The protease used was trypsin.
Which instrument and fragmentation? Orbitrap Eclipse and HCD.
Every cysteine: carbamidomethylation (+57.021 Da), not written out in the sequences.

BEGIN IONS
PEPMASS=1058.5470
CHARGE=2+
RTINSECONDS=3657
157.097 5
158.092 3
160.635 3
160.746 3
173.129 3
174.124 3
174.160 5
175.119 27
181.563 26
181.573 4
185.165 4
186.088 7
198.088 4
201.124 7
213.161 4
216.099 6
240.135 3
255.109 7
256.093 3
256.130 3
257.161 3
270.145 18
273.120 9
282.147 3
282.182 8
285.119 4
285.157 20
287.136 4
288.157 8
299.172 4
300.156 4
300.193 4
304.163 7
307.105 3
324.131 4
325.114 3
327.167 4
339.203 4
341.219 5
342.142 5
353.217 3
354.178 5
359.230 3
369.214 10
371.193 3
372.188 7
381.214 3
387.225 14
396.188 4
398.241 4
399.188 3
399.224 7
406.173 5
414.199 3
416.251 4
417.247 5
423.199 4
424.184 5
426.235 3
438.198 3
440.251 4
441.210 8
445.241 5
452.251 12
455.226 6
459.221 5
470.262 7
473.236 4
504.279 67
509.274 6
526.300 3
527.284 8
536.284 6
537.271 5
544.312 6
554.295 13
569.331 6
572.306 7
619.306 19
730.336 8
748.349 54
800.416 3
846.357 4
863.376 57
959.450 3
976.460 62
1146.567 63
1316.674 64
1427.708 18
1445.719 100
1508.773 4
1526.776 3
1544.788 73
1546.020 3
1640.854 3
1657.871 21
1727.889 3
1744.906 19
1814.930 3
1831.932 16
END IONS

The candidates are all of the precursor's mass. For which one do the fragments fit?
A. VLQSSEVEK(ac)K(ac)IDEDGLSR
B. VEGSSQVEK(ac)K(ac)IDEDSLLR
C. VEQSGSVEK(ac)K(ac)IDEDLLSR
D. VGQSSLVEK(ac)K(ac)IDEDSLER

Option D, VGQSSLVEK(ac)K(ac)IDEDSLER. b and y ions with a match: 3 for A, 1 for B, 1 for C and 21 for D.

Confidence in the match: strong, 90%
What each peak is: b2 = 157.097, y1-NH3 = 158.092, int. SL-CO = 173.129, y1 = 175.119, int. LV-CO = 185.165, int. GQ = 186.088, int. QS-H2O = 198.088, int. SL = 201.124, int. LV = 213.161, int. QS = 216.099, int. GQS-H2O = 255.109, a3 = 257.161, int. SSL-H2O = 270.145, int. GQS = 273.120, int. EK(ac)-H2O = 282.147, int. SLV-H2O = 282.182, b3 = 285.157, y2-NH3 = 287.136, int. SSL = 288.157, int. EK(ac) = 300.156, int. SLV = 300.193, y2 = 304.163, int. K(ac)K(ac) = 341.219, b4-H2O = 354.178, b4 = 372.188, int. VEK(ac)-H2O = 381.214, int. SSLV = 387.225, int. VEK(ac) = 399.224, y3 = 417.247, b5-H2O = 441.210, int. EK(ac)K(ac)-H2O = 452.251, b5 = 459.221, int. EK(ac)K(ac) = 470.262, y4 = 504.279, a6 = 544.312, b6-H2O = 554.295, int. VEK(ac)K(ac) = 569.331, b6 = 572.306, y5 = 619.306, y6-H2O = 730.336, y6 = 748.349, b8 = 800.416, y7-NH3 = 846.357, y7 = 863.376, y8 = 976.460, y9 = 1146.567, y10 = 1316.674, y11-H2O = 1427.708, y11 = 1445.719, y12-H2O = 1526.776, y12 = 1544.788, y13-NH3 = 1640.854, y13 = 1657.871, y14-NH3 = 1727.889, y14 = 1744.906, y15 = 1831.932